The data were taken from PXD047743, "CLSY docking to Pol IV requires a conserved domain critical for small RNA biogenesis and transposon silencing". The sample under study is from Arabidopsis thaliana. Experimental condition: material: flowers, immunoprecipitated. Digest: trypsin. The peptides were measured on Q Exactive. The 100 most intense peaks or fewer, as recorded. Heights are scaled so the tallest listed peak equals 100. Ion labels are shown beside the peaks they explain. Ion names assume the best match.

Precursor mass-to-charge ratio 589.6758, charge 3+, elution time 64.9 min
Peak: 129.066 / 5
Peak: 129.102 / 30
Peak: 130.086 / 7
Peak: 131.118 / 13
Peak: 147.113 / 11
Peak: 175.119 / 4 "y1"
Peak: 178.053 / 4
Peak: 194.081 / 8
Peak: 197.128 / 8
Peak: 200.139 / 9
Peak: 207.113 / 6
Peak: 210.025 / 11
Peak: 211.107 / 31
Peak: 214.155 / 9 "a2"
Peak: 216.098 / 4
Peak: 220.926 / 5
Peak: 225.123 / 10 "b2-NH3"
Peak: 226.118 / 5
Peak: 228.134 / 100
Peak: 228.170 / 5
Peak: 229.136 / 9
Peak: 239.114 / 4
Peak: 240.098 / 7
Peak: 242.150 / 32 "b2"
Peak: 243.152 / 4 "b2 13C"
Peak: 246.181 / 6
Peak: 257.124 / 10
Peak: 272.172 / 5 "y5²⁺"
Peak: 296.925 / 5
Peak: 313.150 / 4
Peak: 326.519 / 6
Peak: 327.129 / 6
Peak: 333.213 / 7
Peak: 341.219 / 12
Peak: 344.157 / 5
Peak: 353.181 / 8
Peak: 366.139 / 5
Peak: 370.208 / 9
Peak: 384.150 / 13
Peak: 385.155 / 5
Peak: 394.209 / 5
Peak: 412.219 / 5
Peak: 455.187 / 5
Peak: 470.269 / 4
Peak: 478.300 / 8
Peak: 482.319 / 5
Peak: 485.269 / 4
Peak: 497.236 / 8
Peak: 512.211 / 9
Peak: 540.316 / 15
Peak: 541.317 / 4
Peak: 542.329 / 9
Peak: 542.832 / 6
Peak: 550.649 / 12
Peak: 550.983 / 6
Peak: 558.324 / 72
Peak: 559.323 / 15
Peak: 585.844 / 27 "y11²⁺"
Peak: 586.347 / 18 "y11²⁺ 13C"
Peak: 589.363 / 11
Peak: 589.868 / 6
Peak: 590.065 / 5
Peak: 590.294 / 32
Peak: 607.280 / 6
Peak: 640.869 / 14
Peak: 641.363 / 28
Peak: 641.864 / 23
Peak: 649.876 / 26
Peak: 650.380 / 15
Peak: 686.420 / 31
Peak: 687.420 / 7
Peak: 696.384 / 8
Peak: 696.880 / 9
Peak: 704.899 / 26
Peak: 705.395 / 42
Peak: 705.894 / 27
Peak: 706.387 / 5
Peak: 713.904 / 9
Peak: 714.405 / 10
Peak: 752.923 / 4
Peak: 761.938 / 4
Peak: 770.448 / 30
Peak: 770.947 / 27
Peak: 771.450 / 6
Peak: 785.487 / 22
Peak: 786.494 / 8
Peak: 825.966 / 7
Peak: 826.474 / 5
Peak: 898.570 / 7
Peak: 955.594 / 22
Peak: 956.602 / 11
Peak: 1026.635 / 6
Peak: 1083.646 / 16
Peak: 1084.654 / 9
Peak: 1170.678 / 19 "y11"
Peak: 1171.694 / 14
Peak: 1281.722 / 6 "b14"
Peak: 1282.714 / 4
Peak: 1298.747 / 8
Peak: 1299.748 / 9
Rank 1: QLAAAAALNSLSLGTPIR (tentative, 45%); else none of these (tentative, 55%)
Precursor neutral mass: 1766.006 Da